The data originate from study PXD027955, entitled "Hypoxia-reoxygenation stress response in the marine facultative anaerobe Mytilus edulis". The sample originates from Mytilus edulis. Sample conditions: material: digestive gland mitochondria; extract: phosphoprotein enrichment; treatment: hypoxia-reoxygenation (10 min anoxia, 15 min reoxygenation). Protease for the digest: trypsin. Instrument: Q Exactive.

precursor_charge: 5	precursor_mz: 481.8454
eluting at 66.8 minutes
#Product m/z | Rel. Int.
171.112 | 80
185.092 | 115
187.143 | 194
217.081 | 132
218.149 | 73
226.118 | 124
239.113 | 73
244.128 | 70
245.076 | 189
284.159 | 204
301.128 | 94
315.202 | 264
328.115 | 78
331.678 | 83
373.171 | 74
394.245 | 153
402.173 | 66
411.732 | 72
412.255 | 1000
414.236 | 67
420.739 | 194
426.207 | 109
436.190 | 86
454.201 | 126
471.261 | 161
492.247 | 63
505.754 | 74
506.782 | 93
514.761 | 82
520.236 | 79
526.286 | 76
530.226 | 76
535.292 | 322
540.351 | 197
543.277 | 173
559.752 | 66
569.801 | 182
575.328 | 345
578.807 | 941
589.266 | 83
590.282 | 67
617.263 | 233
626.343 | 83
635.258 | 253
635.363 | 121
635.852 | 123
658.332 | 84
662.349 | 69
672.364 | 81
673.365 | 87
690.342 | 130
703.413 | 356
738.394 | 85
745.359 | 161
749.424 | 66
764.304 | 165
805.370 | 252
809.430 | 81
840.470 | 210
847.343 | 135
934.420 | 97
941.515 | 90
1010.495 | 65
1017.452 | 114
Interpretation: AVKDEFDETTLSGATHYKPPAK
Certainty: secure, 99%
PTMs: none
Precursor error: -0.2 ppm
Bonds covered: 16 of 21
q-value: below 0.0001
Protein: TIM44 (MEDL_51466, A0A8S3U6B7)
Position in protein: 225-246
Observed mass: 2404.191 Da
Residues whose order the peaks leave open: A1-V2, K3-D4, T9-L11, A21-K22
Marked peaks:
b2 171.112
internal-DE-CO 217.081
y2 218.149
internal-TH 239.113
internal-KD 244.128
internal-DE 245.076
internal-HY 301.128
y3 315.202
internal-KDE 373.171
y4-H2O 394.245
internal-THY 402.173
y4 412.255
b4 414.236
y7++ 420.739
y8++ 471.261
y9++ 506.782
internal-KDEF 520.236
y10-H2O++ 526.286
y10++ 535.292
y5 540.351
b5 543.277
b10-H2O++ 559.752
y11-H2O++ 569.801
y11++ 578.807
y12-H2O++ 626.343
a6 662.349
b6 690.342
y6 703.413
b7 805.370
y7 840.470
b8 934.420
y8 941.515
b9-H2O 1017.452